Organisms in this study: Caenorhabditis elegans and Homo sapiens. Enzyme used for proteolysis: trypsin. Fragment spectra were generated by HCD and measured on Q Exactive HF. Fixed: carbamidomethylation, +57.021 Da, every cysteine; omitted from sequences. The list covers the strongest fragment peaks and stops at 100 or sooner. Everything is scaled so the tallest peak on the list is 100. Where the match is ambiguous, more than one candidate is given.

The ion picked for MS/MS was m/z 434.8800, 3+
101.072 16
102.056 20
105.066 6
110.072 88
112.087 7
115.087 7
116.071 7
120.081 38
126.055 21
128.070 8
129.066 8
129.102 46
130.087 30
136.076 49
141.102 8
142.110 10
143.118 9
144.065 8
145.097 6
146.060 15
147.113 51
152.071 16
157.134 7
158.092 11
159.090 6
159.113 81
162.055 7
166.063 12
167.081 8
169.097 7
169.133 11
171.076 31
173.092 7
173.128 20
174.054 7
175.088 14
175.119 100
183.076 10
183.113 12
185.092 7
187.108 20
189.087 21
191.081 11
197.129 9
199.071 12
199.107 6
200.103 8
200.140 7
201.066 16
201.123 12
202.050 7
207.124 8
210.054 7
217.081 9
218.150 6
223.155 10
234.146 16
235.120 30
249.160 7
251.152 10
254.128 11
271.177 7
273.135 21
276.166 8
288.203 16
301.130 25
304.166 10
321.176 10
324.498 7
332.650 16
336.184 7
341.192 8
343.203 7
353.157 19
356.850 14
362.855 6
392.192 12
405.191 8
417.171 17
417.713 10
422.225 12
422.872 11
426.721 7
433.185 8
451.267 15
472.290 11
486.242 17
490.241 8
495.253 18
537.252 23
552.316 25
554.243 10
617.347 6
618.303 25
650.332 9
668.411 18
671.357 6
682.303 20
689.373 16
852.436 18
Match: ESPHYHTYLR
Est. probability: 0.99
Mods: none | Backbone bonds with an ion: 8 of 9 | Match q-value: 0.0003 | Organism: Caenorhabditis elegans | Measured neutral mass: 1301.618 Da | Order not shown by the fragments: E1-S2
Identified fragments:
| m/z | ion |
|---|---|
| 102.056 | a1 |
| 110.072 | immonium H |
| 112.087 | immonium R-NH3 |
| 136.076 | immonium Y |
| 158.092 | y1-NH3 |
| 175.119 | y1 |
| 189.087 | a2 |
| 199.071 | b2-H2O |
| 217.081 | b2 |
| 271.177 | y2-NH3 |
| 288.203 | y2 |
| 336.184 | y5-H2O^2 |
| 362.855 | y8^3 |
| 417.713 | y6-H2O^2 |
| 426.721 | y6^2 |
| 433.185 | b4-H2O |
| 451.267 | y3 |
| 486.242 | y7-H2O^2 |
| 495.253 | y7^2 |
| 552.316 | y4 |
| 671.357 | y5-H2O |
| 689.373 | y5 |
| 852.436 | y6 |